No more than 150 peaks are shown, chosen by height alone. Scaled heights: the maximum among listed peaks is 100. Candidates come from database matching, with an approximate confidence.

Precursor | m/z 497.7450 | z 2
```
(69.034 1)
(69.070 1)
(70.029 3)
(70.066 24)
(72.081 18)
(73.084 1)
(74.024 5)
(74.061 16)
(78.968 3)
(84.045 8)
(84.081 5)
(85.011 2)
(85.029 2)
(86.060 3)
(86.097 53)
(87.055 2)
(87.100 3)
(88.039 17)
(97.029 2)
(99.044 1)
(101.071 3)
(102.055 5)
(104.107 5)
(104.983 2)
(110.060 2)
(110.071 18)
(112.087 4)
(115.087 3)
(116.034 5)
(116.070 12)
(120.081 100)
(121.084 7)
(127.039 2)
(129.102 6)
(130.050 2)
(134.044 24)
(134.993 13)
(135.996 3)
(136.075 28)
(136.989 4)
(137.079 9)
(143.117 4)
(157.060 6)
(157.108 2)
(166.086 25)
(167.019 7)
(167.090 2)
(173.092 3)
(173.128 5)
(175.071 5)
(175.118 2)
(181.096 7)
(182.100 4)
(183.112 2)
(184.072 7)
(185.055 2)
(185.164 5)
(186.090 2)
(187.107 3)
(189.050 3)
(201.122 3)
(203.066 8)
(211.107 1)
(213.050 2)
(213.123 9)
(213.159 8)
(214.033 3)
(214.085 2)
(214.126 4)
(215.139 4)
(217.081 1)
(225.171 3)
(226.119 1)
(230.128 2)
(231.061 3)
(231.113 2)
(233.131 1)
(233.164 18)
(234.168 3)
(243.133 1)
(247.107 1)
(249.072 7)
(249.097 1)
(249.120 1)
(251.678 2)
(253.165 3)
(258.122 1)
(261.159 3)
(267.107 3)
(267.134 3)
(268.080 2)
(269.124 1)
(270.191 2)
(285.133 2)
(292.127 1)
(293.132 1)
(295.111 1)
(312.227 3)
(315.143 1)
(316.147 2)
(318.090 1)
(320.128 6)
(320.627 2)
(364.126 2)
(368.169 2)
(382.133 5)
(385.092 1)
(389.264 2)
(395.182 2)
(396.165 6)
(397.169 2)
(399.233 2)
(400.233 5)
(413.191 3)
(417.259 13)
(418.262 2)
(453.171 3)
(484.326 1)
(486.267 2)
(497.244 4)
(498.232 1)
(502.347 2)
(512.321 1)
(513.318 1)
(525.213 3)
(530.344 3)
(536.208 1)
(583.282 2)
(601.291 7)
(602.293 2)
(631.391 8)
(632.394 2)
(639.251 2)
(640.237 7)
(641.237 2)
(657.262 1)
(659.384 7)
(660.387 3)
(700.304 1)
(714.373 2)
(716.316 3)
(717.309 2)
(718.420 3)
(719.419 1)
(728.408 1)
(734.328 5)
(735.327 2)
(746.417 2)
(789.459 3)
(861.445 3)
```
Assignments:
imm. E-H2O 84.045
imm. L/I 86.097
imm. L/I isotope 87.100
imm. D 88.039
imm. E 102.055
imm. R-NH3 112.087
y1-H2O 116.034
imm. F 120.081
imm. F isotope 121.084
y1 134.044
y2-H2O 231.061
a2 233.164
a2 isotope 234.168
y2 249.072
b2 261.159
y3-H2O 318.090
a3 389.264
internal RIE 399.233
b3-NH3 400.233
b3 417.259
b3 isotope 418.262
internal RIES 486.267
a4 502.347
b4-NH3 513.318
b4 530.344
a5 631.391
a5 isotope 632.394
b5 659.384
b5 isotope 660.387
y6-H2O 716.316
y6-NH3 717.309
a6 718.420
a6 isotope 719.419
b6-H2O 728.408
y6 734.328
y6 isotope 735.327
b6 746.417
b7 861.445
Plausible peptides: {"FIRIESDD": 0.65, "another sequence or form": 0.35}
Precursor neutral mass: 993.475 Da

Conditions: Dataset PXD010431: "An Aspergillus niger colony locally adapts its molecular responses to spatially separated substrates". The sample material stems from Aspergillus niger. The study asks whether a single Aspergillus niger colony adapts its molecular responses locally when different parts of it grow on spatially separated carbon substrates (glucose, wheat bran, sugar beet pulp). Colony sections were profiled by transcriptomics, proteomics and metabolomics; this dataset holds a proteomics run. The protein sample was treated with trypsin for digestion. MS used: Q Exactive.